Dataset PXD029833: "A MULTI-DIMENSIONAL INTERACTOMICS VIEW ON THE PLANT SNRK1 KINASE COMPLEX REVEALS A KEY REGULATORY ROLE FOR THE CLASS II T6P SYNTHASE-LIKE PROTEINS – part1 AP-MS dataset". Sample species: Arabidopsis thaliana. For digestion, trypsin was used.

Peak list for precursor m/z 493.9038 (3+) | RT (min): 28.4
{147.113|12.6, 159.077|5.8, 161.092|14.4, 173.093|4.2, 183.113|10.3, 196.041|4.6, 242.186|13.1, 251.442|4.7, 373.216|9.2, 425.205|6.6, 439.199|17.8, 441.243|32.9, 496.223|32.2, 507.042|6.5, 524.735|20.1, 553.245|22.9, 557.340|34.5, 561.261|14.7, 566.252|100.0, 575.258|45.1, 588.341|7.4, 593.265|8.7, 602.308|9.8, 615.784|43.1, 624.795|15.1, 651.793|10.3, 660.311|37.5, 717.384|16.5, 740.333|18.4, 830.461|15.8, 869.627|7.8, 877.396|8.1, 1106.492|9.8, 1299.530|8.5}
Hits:
  SRDYAFHNGTVAAA | 0.99
Molecular formula: C64H94N20O21; Monoisotopic mass: 1478.6902 Da; Share of listed intensity explained: 60%; Bond coverage: 8 of 13; Organism: Arabidopsis thaliana; Neutral mass: 1478.690 Da; Residues the ladder does not order: S1-A5
Ion assignments:
* 159.077 = int(GT)
* 161.092 = y2
* 439.199 = b7 2+
* 496.223 = b8 2+
* 524.735 = b9 2+
* 566.252 = b10-H2O 2+
* 575.258 = b10 2+
* 593.265 = b5
* 615.784 = b11-H2O 2+
* 624.795 = b11 2+
* 651.793 = b12-NH3 2+
* 660.311 = b12 2+
* 740.333 = b6
* 877.396 = b7